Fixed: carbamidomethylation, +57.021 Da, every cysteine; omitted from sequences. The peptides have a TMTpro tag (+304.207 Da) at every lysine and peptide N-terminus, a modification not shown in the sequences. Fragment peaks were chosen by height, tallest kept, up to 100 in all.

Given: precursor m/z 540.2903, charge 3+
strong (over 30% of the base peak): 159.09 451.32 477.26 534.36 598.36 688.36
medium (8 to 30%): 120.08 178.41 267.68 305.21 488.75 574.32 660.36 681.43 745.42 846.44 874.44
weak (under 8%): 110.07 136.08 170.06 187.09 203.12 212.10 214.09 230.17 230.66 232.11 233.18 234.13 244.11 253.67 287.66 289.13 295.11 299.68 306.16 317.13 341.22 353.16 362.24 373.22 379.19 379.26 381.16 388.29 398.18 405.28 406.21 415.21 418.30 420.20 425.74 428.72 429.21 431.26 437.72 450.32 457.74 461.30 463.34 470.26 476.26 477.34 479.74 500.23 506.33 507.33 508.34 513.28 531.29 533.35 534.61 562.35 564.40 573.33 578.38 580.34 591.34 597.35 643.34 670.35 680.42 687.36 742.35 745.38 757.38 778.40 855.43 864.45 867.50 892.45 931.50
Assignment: GDPNWFM[Oxidation]K
Match confidence: 99%
Other possibilities: -
Mods: oxidation on M7
Theoretical neutral mass: 1617.8470 Da
Precursor error: +1.3 ppm
Share of listed intensity explained: 76%
Bond coverage: 7 of 7
From protein: Transgelin (TAGLN, Q01995)
Protein's organism: Homo sapiens
Precursor neutral mass: 1617.849 Da
Order taken from the database: none
Assigned peaks: 159.09 = imm. W, 688.36 = b4, 477.26 = b2, 534.36 = y2-CH4SO, 451.32 = y1, 598.36 = y2, 681.43 = y3-CH4SO, 120.08 = imm. F, 745.42 = y3, 874.44 = b5, 660.36 = a4, 267.68 = y2-CH4SO++, 305.21 = whole tag, 846.44 = a5, 574.32 = b3, 341.22 = y3-CH4SO++, 212.10 = internal-PN, 457.74 = y4-NH3++, 362.24 = b1, 373.22 = y3++, 299.68 = y2++, 867.50 = y4-CH4SO, 295.11 = internal-FM[Oxidation], 398.18 = internal-PNW, 931.50 = y4, 534.61 = prec-NH3+++, 670.35 = b4-H2O, 580.34 = y2-H2O

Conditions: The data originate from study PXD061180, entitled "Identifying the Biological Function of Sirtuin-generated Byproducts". Sample origin: Homo sapiens. Conditions of this sample: strain: HCT116; material: cell lysate; extract: soluble fraction after 48-58 °C heat gradient; multiplexed treatments: water control, O-acetyl-ADP-ribose, ADP-ribose, nicotinamide, NAD, AMP (1 mM each). Digest: trypsin. Fragmentation by HCD; spectra measured on Orbitrap Fusion Lumos.